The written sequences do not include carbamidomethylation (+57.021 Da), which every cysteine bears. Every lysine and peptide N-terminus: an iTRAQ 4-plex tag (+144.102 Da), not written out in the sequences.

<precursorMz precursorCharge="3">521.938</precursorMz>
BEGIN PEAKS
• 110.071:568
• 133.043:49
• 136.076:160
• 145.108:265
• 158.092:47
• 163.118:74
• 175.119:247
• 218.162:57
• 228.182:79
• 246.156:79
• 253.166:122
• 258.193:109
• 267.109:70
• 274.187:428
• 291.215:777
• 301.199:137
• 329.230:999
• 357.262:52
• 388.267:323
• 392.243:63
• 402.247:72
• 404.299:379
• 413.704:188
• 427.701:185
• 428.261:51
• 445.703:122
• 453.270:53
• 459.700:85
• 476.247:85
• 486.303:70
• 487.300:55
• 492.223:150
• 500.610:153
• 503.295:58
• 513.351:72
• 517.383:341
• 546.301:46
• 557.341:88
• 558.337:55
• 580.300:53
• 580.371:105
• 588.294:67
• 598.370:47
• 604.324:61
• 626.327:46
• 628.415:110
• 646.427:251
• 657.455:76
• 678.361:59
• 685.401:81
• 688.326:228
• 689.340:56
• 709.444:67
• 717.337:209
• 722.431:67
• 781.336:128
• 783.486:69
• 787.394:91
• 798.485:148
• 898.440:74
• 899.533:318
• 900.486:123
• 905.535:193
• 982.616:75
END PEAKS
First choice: M[+15.9949]LSCEHELLK - 0.90
PTMs: oxidation on M1
Molecular formula: C61[13C]6H114N16[15N]2O20S2
Matched intensity: 41%
Bond coverage: 6 of 9
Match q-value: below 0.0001
Organism: Mus musculus
Neutral mass: 1562.792 Da
Matched peaks:
BEGIN PEAKS
• 110.071:568 [imm H]
• 133.043:49 [imm C(cam)]
• 136.076:160 [unknown]
• 145.108:265 [intact tag]
• 158.092:47 [unknown]
• 163.118:74 [unknown]
• 175.119:247 [unknown]
• 218.162:57 [unknown]
• 228.182:79 [unknown]
• 246.156:79 [unknown]
• 253.166:122 [unknown]
• 258.193:109 [unknown]
• 267.109:70 [unknown]
• 274.187:428 [y1-17]
• 291.215:777 [y1]
• 301.199:137 [unknown]
• 329.230:999 [unknown]
• 357.262:52 [unknown]
• 388.267:323 [unknown]
• 392.243:63 [y5^2+]
• 402.247:72 [unknown]
• 404.299:379 [y2]
• 413.704:188 [unknown]
• 427.701:185 [unknown]
• 428.261:51 [b3-64]
• 445.703:122 [unknown]
• 453.270:53 [unknown]
• 459.700:85 [b6^2+]
• 476.247:85 [unknown]
• 486.303:70 [unknown]
• 487.300:55 [unknown]
• 492.223:150 [unknown]
• 500.610:153 [prec-64^3+]
• 503.295:58 [unknown]
• 513.351:72 [unknown]
• 517.383:341 [y3]
• 546.301:46 [unknown]
• 557.341:88 [unknown]
• 558.337:55 [unknown]
• 580.300:53 [y8^2+]
• 580.371:105 [unknown]
• 588.294:67 [b4-64]
• 598.370:47 [unknown]
• 604.324:61 [unknown]
• 626.327:46 [unknown]
• 628.415:110 [y4-18]
• 646.427:251 [y4]
• 657.455:76 [unknown]
• 678.361:59 [unknown]
• 685.401:81 [unknown]
• 688.326:228 [unknown]
• 689.340:56 [unknown]
• 709.444:67 [unknown]
• 717.337:209 [b5-64]
• 722.431:67 [unknown]
• 781.336:128 [b5]
• 783.486:69 [y5]
• 787.394:91 [unknown]
• 798.485:148 [unknown]
• 898.440:74 [unknown]
• 899.533:318 [unknown]
• 900.486:123 [unknown]
• 905.535:193 [unknown]
• 982.616:75 [unknown]
END PEAKS

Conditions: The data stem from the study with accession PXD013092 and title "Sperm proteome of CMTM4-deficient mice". The sample analysed here came from Mus musculus. Sample conditions: material: sperm; itraq mix: Cmtm4 knockout and wild type. Digestion of the proteins employed trypsin. Note that the instrument was Q Exactive.